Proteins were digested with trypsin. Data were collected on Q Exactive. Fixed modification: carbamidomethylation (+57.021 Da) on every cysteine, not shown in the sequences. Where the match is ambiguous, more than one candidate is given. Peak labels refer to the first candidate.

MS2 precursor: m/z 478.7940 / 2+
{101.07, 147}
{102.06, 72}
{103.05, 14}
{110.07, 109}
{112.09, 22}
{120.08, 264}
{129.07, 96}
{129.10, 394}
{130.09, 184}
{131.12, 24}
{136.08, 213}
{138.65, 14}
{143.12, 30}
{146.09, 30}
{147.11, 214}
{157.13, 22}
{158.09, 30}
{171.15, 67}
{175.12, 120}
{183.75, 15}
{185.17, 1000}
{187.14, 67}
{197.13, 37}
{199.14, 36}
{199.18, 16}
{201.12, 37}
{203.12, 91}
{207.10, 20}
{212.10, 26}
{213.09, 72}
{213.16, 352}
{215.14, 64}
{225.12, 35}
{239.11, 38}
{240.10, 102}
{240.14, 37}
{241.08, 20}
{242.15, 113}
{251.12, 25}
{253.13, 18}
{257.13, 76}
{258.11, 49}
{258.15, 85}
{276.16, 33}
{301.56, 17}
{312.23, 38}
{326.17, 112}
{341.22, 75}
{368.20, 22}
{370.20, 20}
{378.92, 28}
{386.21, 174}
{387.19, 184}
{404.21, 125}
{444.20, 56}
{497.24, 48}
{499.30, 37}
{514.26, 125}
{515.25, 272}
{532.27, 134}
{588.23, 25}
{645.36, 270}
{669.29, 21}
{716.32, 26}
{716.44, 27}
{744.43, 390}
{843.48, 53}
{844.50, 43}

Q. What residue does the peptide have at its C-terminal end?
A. The residue is lysine (K).

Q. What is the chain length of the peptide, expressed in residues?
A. Peptide length = 8 residues.

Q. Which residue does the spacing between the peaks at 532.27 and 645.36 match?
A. The separation is 113.09, consistent with leucine or isoleucine (L/I) at residue mass 113.08.

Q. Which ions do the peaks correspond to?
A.
101.07 Imm-Q
102.06 Imm-E
129.10 y1-H2O
130.09 y1-NH3
147.11 y1
171.15 VV-CO internal
185.17 a2
199.14 VV internal
213.16 b2
240.10 QE-H2O internal
242.15 LQ internal
257.13 QQ internal
258.11 QE internal
258.15 y2-H2O
276.16 y2
312.23 b3
341.22 VLQ internal
386.21 y3-H2O
387.19 y3-NH3
404.21 y3
514.26 y4-H2O
515.25 y4-NH3
532.27 y4
645.36 y5
744.43 y6

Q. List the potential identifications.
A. IVVLQQEK
Assignment confidence: almost certain

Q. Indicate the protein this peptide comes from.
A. Uncharacterized protein (HMPREF9195_01001, A0AA87TF74, Treponema medium), residues 315 to 322.

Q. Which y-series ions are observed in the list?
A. y1, y2, y3, y4, y5 and y6.

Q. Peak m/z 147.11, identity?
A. You are looking at y1 at m/z 147.11, which corresponds to the last residue (K), charge 1+.